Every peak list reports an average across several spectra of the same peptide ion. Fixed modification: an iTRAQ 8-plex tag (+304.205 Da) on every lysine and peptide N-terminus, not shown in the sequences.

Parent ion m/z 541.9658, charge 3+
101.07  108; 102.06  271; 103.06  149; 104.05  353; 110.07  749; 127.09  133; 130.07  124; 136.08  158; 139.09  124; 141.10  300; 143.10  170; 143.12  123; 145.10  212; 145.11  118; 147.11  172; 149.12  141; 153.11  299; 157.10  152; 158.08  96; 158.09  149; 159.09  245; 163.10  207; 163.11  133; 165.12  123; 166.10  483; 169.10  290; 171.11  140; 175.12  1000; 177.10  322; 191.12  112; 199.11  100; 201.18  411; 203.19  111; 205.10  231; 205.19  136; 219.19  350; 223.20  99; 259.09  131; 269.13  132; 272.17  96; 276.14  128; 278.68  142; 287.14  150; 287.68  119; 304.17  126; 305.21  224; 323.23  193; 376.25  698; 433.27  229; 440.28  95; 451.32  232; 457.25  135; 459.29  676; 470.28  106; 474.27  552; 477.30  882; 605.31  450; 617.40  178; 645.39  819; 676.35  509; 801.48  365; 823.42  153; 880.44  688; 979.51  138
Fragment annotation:
immonium E: 102.06
immonium M: 104.05
internal PA-28: 141.10
internal AV-28: 143.12
internal VG: 157.10
y1-17: 158.09
internal PA: 169.10
internal AV: 171.11
y1: 175.12
internal GF-28: 177.10
internal TP: 199.11
internal GF: 205.10
internal GFA: 276.14
y2-17: 287.14
y2: 304.17
cleaved tag: 305.21
b1: 376.25
y4-17: 457.25
b2-18: 459.29
y4: 474.27
b2: 477.30
y5: 605.31
a4: 617.40
b4: 645.39
y6: 676.35
b6: 801.48
y7: 823.42
y8: 880.44
y9: 979.51
Peptide candidates:
#1 ATPAVGFAMGLER	0.99
PTMs: only the fixed ones

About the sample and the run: Source organism: Escherichia coli. Fragmentation | HCD.